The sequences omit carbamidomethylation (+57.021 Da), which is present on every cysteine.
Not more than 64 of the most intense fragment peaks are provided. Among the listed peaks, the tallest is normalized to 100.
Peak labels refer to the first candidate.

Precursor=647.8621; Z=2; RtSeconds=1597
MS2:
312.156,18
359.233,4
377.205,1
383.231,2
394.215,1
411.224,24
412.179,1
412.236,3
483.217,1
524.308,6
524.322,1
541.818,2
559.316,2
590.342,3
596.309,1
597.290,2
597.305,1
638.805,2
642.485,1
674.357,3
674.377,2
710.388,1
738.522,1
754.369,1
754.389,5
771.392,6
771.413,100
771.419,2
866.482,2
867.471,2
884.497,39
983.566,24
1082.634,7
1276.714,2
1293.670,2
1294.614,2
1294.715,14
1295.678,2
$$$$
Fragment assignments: 674.357 y6 | 771.413 y7 | 884.497 y8 | 983.566 y9 | 1082.634 y10 | 541.818 y10^2+ | 590.342 y11^2+ | 312.156 b3 | 411.224 b4 | 524.308 b5 | 754.389 y7-NH3 | 377.205 y7-H2O^2+ | 866.482 y8-H2O | 867.471 y8-NH3 | 383.231 a4 | 1294.715 precursor
ID: DPVVIPNAEGKR
Confidence: 99%
Chemical formula: C56H95N17O18 | Mass error: +4.3 ppm | Cleavages seen: 6 of 11 | Protein match: Chaperone protein DnaK (dnaK, A0A3M7LBM4) | Location: 23-34 | Measured neutral mass: 1293.710 Da | Order not fixed by the main ion series: N7-R12

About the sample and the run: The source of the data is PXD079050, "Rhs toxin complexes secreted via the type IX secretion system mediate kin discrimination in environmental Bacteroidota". The biological source of the sample is Chryseobacterium nematophagum. Conditions of this sample: material: culture supernatant (secreted proteins); time: overnight culture; extract: TCA precipitation. Proteins were cut into peptides with trypsin. The instrument in this experiment was timsTOF HT.